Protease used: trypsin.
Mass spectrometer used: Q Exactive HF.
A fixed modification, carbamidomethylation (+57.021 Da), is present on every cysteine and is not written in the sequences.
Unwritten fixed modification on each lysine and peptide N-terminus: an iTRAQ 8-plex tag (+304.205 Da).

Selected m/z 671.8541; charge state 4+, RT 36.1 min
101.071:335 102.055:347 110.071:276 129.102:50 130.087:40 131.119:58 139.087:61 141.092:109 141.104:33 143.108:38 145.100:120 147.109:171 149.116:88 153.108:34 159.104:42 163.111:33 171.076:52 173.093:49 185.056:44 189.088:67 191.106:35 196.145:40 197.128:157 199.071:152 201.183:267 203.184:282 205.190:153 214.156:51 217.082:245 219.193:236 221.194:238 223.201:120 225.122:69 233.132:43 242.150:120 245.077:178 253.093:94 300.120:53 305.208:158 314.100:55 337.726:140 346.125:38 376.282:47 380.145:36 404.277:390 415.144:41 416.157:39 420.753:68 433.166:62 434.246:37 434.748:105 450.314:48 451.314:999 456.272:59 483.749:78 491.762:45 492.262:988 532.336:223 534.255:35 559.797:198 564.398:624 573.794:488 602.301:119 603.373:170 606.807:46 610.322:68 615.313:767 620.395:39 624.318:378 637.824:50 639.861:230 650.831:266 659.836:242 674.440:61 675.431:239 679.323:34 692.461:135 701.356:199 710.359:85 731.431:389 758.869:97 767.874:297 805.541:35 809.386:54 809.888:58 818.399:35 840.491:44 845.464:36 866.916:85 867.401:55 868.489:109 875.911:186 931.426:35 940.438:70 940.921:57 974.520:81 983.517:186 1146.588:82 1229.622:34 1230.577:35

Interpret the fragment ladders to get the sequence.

The 4+ precursor ion, m/z 671.8541, has neutral mass 2683.387 Da.

y series, read from the C-terminus, starting from water plus a proton (19.018):
y1 451.314: +432.296 = K(+304.21)
y2 564.398: +113.084 = L/I
y3 692.461: +128.063 = Q
y4 805.541: +113.080 = L/I
How far from the last y ion to MH+? 1878.85 = a gap that this step does not resolve

From a start of one proton (1.007), the b ions read from the N-terminal end:
b1 404.277: +403.270 = V with the terminal +304.21
b2 532.336: +128.059 = Q
b3 603.373: +71.037 = A
b4 731.431: +128.058 = Q
b5 868.489: +137.058 = H
b6 983.517: +115.028 = D
b7 1146.588: +163.071 = Y

From b 1146.588, y 805.541 and the neutral mass: 733.27 = a gap that this step does not resolve

That gives VQAQHDY{733.27}LQLK; these steps do not settle the rest. L is written for L/I.

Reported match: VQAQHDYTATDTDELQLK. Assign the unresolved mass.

Gap 733.27 -> TATDTDE (733.277)
Total: 2683.391 Da calculated, 2683.387 Da from the precursor.

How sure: almost certain
Fragment annotation:
ion	m/z
y1	451.314
b6 2+	492.262
b8-H2O 2+	615.313
y2	564.398
b7 2+	573.794
b1	404.277
b4	731.431
b8 2+	624.318
immonium E	102.055
immonium Q	101.071
b11 2+	767.874
immonium H	110.071
b9-H2O 2+	650.831
internal TD	217.082
b9 2+	659.836
y3-NH3	675.431
b2	532.336
b10-H2O 2+	701.356
b13 2+	875.911
b6	983.517
internal DE	245.077
b3	603.373
internal TD-H2O	199.071
y3	692.461
internal LQ	242.150
b5	868.489
b5 2+	434.748
b11-H2O 2+	758.869
internal HD	253.093
b10 2+	710.359
b7	1146.588
b6-NH3 2+	483.749
b14 2+	940.438
internal TD-CO	189.088
b12-NH3 2+	809.888
b13-NH3 2+	867.401
b12-H2O 2+	809.386
internal LQ-CO	214.156
internal TA	173.093
a1	376.282
a5	840.491
internal HDY	416.157
internal TDE	346.125
internal DYT	380.145
b12 2+	818.399
y4	805.541
b14-H2O 2+	931.426
b8-H2O	1229.622